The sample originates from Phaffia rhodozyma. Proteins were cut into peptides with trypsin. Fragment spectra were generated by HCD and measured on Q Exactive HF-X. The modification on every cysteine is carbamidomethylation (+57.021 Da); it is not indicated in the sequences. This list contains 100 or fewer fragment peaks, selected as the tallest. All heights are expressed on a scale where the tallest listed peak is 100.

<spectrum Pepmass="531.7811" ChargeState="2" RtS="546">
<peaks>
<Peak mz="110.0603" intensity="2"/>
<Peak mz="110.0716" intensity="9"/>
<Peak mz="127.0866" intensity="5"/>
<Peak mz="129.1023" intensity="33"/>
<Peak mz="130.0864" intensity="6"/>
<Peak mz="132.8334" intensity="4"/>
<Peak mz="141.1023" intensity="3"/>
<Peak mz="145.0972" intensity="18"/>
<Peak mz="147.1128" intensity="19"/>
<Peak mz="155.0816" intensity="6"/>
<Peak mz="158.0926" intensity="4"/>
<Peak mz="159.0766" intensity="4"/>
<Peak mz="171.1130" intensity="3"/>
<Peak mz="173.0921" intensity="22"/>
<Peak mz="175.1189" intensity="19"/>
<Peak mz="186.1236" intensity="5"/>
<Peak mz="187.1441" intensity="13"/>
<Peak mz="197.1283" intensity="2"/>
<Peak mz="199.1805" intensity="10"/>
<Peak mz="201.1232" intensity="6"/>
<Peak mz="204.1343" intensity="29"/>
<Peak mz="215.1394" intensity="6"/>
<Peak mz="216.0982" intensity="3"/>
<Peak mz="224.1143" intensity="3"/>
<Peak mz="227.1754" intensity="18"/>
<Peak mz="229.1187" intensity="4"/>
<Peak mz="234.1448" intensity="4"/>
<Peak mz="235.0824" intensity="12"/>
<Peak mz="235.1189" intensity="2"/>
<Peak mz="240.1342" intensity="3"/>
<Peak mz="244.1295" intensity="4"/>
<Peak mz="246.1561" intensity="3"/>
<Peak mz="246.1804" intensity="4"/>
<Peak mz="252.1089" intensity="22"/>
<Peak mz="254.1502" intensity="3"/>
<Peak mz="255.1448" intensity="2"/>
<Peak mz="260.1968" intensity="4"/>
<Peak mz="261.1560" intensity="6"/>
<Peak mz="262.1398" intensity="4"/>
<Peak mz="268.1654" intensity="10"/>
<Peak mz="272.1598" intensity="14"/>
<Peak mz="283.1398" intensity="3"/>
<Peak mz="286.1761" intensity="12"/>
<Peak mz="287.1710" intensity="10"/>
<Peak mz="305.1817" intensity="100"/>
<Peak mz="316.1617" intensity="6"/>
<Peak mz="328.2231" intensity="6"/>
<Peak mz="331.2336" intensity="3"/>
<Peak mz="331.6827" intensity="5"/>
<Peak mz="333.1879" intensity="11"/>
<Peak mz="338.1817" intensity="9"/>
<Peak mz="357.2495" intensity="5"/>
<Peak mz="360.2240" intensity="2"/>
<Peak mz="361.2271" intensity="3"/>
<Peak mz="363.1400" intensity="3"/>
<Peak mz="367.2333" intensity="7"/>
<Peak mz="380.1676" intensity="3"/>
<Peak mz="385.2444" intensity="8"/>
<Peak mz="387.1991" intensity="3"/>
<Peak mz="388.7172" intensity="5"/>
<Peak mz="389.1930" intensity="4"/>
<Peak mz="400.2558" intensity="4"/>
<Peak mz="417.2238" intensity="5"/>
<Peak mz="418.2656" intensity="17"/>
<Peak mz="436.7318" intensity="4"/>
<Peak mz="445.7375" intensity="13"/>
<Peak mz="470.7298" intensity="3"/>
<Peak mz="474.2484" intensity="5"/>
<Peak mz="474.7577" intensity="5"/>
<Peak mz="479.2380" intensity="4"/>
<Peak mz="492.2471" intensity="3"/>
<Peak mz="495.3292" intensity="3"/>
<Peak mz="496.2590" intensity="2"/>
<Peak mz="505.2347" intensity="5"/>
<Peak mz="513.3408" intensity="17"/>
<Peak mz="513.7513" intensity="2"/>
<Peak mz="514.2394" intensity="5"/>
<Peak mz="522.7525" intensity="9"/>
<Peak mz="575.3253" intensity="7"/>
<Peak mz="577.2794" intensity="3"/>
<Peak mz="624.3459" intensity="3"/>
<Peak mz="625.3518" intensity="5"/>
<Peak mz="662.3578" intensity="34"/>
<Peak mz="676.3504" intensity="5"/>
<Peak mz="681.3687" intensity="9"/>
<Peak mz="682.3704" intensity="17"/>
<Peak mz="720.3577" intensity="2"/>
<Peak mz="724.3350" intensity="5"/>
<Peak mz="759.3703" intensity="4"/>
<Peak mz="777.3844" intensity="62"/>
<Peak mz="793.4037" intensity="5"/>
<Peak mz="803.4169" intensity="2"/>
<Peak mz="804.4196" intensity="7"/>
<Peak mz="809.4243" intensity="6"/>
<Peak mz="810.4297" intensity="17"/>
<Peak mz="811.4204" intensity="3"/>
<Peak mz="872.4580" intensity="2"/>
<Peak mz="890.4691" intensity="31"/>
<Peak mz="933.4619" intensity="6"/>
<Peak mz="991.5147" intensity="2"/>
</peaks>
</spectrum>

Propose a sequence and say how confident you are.
ATLDSK(+114.04)SAR, 99%

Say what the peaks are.
y1 = 175.1189 | y2 = 246.1561 | y3 = 333.1879 | y4 = 575.3253 | y5 = 662.3578 | y5++ = 331.6827 | y6 = 777.3844 | y6++ = 389.1930 | y7 = 890.4691 | y7++ = 445.7375 | y8 = 991.5147 | y8++ = 496.2590 | b2 = 173.0921 | b3 = 286.1761 | y1-NH3 = 158.0926 | y3-NH3 = 316.1617 | y6-H2O = 759.3703 | y7-H2O = 872.4580 | y7-H2O++ = 436.7318 | b2-H2O = 155.0816 | b3-H2O = 268.1654 | a2 = 145.0972